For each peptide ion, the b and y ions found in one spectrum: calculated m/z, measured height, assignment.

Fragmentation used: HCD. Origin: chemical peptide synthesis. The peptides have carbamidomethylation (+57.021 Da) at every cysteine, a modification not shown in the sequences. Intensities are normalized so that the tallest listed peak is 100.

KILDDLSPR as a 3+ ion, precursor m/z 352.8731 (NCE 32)
272.172 (100) y2
359.204 (93) y3
175.119 (75) y1
585.324 (23) b5
472.288 (14) y4
702.342 (14) y6
242.186 (13) b2
587.315 (9) y5
815.426 (9) y7
470.297 (8) b4
136.589 (7) y2++
355.270 (6) b3
180.106 (3) y3++
293.166 (3) b5++
698.408 (2) b6

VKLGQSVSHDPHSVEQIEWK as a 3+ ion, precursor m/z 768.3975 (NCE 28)
626.820 (100) y10++
1051.553 (67) b10
1038.511 (30) y18++
333.192 (19) y2
981.969 (17) y17++
986.000 (17) b18++
1018.520 (15) y8
228.171 (8) b2
147.113 (7) y1
578.293 (7) y9++
889.429 (7) y15++
1252.632 (7) y10
921.479 (6) b17++
341.255 (5) b3
643.336 (5) b12++
832.420 (5) y6
526.280 (4) b10++
796.379 (4) y13++
845.913 (4) y14++
864.937 (4) b16++
931.488 (4) y7
462.235 (3) y3
800.908 (3) b15++
575.319 (2) y4
686.852 (2) b13++
736.386 (2) b14++
752.863 (2) y12++
953.458 (2) y16++
684.333 (1) y11++
703.377 (1) y5
1155.579 (1) y9

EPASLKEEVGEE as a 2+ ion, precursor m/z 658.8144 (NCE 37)
148.060 (100) y1
334.124 (8) y3
819.373 (8) y7
277.103 (6) y2
227.103 (3) b2
433.193 (3) y4
932.457 (3) y8
1019.489 (3) y9
298.140 (2) b3
498.256 (2) b5
626.351 (2) b6
755.393 (2) b7
884.436 (2) b8
1090.526 (2) y10
385.172 (1) b4
1040.526 (1) b10

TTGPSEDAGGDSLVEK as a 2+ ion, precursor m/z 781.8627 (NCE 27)
680.815 (100) y14++
652.304 (53) y13++
990.474 (33) y10
804.410 (32) y8
875.447 (23) y9
1360.623 (15) y14
276.155 (12) y2
731.339 (12) y15++
1119.516 (12) y11
1206.548 (11) y12
575.340 (9) y5
747.388 (9) y7
203.103 (8) b2
375.224 (8) y3
1303.601 (7) y13
147.113 (6) y1
688.278 (4) b7
573.251 (3) b6
690.367 (3) y6
260.124 (2) b3
488.308 (2) y4
759.316 (2) b8
988.385 (2) b11
1188.501 (2) b13
1287.570 (2) b14
444.209 (1) b5
1416.613 (1) b15

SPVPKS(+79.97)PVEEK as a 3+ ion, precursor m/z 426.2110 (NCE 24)
497.236 (100) y8++
546.770 (22) y9++
185.092 (18) b2
601.319 (15) y5
301.163 (10) y5++
284.160 (9) b3
147.113 (6) y1
276.155 (6) y2
405.198 (6) y3
509.308 (5) b5
595.297 (5) y10++
387.183 (4) b7++
504.266 (4) y4
993.465 (4) y8
768.318 (3) y6
896.412 (1) y7

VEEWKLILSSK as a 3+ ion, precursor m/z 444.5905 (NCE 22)
616.848 (100) y10++
552.327 (69) y9++
229.118 (32) b2
434.261 (25) y4
487.805 (18) y8++
547.345 (15) y5
660.429 (11) y6
321.177 (9) y3
785.419 (9) b6
358.161 (5) b3
330.718 (3) y6++
393.213 (3) b6++
449.755 (3) b7++
788.524 (3) y7
898.503 (3) b7
147.113 (2) y1
217.634 (2) y4++
234.145 (2) y2
274.176 (2) y5++
336.671 (2) b5++
394.766 (2) y7++
544.240 (2) b4
672.335 (2) b5

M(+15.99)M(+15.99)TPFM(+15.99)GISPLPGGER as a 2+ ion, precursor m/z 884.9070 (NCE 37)
515.257 (100) y5
812.426 (89) y8
295.078 (72) b2
982.532 (67) y10
725.394 (60) y7
175.119 (24) y1
396.126 (16) b3
1373.688 (16) y13
925.510 (14) y9
1129.567 (9) y11
418.204 (8) y4
628.341 (5) y6
1276.635 (5) y12
361.183 (4) y3
687.348 (4) y13++
640.247 (3) b5
304.162 (2) y2
1474.736 (2) y14
638.821 (1) y12++
811.389 (1) y15++

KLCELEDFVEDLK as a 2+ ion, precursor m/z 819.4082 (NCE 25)
1378.620 (100) b11
260.197 (95) y2
1396.630 (70) y11
1509.714 (46) y12
888.413 (39) b7
750.403 (38) y6
994.473 (33) y8
1107.557 (31) y9
1236.599 (31) y10
1491.704 (29) b12
375.224 (26) y3
865.430 (26) y7
147.113 (24) y1
1134.550 (23) b9
698.819 (22) y11++
1035.482 (22) b8
242.186 (20) b2
504.266 (19) y4
689.813 (19) b11++
1263.593 (19) b10
644.344 (18) b5
755.361 (18) y12++
773.386 (16) b6
531.260 (14) b4
603.335 (11) y5
402.217 (8) b3
632.300 (5) b10++
746.355 (3) b12++
567.779 (2) b9++

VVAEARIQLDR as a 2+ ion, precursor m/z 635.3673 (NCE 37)
175.119 (100) y1
436.259 (42) y7++
1095.616 (42) b10
199.144 (31) b2
644.373 (17) y5
626.362 (14) b6
270.181 (7) b3
531.289 (7) y4
585.833 (7) y10++
536.299 (6) y9++
290.146 (5) y2
867.505 (5) b8
403.230 (4) y3
399.224 (3) b4
500.780 (3) y8++
980.589 (3) b9
400.741 (2) y6++
470.261 (2) b5
1071.591 (2) y9
800.474 (1) y6